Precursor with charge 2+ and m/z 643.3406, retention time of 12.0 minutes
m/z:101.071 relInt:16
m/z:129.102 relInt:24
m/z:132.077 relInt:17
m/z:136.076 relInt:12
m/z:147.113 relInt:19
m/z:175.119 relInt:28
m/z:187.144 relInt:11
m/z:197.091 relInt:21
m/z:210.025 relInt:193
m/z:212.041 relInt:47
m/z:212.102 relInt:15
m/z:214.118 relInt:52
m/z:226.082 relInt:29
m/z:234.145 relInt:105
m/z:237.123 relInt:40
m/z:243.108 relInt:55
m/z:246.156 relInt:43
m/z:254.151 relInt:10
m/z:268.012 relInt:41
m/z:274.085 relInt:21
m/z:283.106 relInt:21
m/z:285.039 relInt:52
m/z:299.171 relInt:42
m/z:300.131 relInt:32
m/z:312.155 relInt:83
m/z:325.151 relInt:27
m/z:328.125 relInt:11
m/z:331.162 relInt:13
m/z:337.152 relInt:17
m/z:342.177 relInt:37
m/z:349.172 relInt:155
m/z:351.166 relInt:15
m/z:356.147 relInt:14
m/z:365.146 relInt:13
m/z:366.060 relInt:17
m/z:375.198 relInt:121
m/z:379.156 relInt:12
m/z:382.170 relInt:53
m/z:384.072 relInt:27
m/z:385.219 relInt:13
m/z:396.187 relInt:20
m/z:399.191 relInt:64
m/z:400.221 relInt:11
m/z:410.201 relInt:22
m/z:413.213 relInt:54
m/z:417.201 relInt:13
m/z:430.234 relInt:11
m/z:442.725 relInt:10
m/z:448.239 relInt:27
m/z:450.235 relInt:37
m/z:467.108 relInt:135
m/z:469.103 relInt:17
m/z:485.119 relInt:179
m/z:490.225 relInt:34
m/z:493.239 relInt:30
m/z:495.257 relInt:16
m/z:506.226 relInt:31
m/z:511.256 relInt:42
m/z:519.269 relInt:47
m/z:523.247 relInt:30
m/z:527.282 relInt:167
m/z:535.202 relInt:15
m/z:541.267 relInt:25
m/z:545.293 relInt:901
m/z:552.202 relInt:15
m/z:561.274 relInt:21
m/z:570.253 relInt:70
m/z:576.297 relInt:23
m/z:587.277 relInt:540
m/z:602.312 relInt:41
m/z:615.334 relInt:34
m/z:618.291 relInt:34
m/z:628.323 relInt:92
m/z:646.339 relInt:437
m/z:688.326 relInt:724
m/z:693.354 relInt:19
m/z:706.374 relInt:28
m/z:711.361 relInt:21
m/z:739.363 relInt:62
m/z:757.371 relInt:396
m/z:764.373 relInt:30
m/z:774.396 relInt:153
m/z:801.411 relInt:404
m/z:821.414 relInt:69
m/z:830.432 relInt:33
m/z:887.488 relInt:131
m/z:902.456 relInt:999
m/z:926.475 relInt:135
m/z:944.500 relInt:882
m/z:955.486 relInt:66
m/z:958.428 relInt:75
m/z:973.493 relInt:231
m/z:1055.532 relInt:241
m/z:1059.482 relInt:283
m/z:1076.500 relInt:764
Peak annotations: 101.071 = Q immonium | 129.102 = y1-H2O | 147.113 = y1 | 197.091 = b2-NH3 | 214.118 = b2 | 234.145 = y2 | 299.171 = QGL internal | 300.131 = NQG internal | 312.155 = PVD internal | 325.151 = b3-NH3 | 331.162 = y3-H2O | 342.177 = b3 | 349.172 = y3 | 382.170 = b4-NH3 | 400.221 = GLQT internal | 413.213 = NQGL internal | 430.234 = y4-H2O | 448.239 = y4 | 495.257 = b5-NH3 | 527.282 = y5-H2O | 545.293 = y5 | 628.323 = y6-H2O | 646.339 = y6 | 757.371 = y7-NH3 | 774.396 = y7 | 821.414 = b8-NH3 | 887.488 = y8 | 944.500 = y9 | 1055.532 = y10-NH3
Rank 1: VNQGLQTPVDSK (99%)
Calculated monoisotopic mass: 1284.6674 Da
Precursor mass error: -0.6 ppm
Backbone bonds with an ion: 10 of 11
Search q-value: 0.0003
Neutral mass: 1284.667 Da

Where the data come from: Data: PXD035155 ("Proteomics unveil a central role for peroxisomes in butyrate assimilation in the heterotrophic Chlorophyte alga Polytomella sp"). Organism(s): Polytomella sp. SAG 198.80. Sample conditions: strain: SAG 198.80; material: cells; medium: HBP medium with butyrate (1 gC/L); time: exponential growth phase. The digest was prepared with trypsin. Analysis was carried out on Q Exactive HF.